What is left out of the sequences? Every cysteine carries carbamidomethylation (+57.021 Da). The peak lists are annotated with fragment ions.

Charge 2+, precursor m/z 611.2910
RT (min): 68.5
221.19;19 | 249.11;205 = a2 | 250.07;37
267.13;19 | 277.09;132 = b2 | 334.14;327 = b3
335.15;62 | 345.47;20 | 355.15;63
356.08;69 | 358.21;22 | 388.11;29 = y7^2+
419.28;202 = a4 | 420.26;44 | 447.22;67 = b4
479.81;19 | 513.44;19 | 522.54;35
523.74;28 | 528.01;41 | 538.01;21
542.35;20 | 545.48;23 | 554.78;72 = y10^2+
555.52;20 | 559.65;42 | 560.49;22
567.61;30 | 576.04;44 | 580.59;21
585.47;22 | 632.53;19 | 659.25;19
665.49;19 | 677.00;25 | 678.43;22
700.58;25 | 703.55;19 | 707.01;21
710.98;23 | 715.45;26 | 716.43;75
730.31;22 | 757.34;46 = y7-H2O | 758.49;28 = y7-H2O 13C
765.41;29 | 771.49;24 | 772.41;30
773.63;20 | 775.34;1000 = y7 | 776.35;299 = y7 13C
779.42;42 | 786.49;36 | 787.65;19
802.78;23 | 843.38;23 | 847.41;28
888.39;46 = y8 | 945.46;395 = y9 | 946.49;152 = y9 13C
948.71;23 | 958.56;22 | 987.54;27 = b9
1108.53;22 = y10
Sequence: LYGLPRDGDSE - 99%
Mods: none | Calculated monoisotopic mass: 1220.5673 Da | Mass error: +0.1 ppm | Bond coverage: 5 of 10 | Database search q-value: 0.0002 | Taxon: Schizosaccharomyces pombe | Measured neutral mass: 1220.567 Da

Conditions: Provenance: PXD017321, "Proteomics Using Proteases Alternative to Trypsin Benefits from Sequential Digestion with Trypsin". Source species: Schizosaccharomyces pombe OY26. The sample: strain: oy26; material: whole cell lysate; extract: in-gel digest with GluC. The digesting enzyme was Glu-C. The mass spectrometer used was LTQ Orbitrap Elite, with CID as the fragmentation method. Fragment masses are of low resolution, good to about 0.5 m/z.